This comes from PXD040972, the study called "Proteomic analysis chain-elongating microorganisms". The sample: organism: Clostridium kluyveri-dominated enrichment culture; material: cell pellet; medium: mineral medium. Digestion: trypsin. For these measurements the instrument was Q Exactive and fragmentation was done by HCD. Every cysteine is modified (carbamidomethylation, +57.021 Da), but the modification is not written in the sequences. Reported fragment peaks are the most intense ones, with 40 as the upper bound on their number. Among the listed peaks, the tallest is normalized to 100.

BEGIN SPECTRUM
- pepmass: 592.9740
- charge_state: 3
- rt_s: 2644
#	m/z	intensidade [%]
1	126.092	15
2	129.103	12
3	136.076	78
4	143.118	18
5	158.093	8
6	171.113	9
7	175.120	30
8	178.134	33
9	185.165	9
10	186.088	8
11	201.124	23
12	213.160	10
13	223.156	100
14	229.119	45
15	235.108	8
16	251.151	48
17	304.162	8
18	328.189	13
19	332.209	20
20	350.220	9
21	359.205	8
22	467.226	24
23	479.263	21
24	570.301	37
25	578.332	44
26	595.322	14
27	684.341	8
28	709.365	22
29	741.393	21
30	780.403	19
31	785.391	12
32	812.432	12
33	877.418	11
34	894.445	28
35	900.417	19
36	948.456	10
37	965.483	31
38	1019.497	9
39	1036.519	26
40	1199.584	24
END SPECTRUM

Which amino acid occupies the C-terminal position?
R, that is, arginine.

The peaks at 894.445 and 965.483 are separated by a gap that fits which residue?
The gap is 71.038, which matches alanine (A), residue mass 71.037.

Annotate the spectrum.
175.120 → y1
304.162 → y2
467.226 → y3
595.322 → y4
709.365 → y5
780.403 → y6
894.445 → y7
965.483 → y8
1036.519 → y9
1199.584 → y10
251.151 → b2
350.220 → b3
479.263 → b4
578.332 → b5
741.393 → b6
812.432 → b7
158.093 → y1-NH3
877.418 → y7-NH3
948.456 → y8-NH3
1019.497 → y9-NH3
332.209 → b3-H2O
223.156 → a2
185.165 → int IV-CO
186.088 → int AN
201.124 → int VE-CO
213.160 → int IV
229.119 → int VE
235.108 → int YA
328.189 → int VEV
136.076 → Y immonium

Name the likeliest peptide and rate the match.
HIVEVYAANANKYER [confident, 99%]

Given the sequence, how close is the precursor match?
Referenced to the computed m/z of 592.9724, the error is +2.6 ppm.

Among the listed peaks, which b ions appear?
b2, b3, b4, b5, b6 and b7.

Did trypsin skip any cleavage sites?
The sequence shows 1: after K12.

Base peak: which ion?
m/z 223.156 = a2; the first 2 residues (HI), charge 1+, minus CO.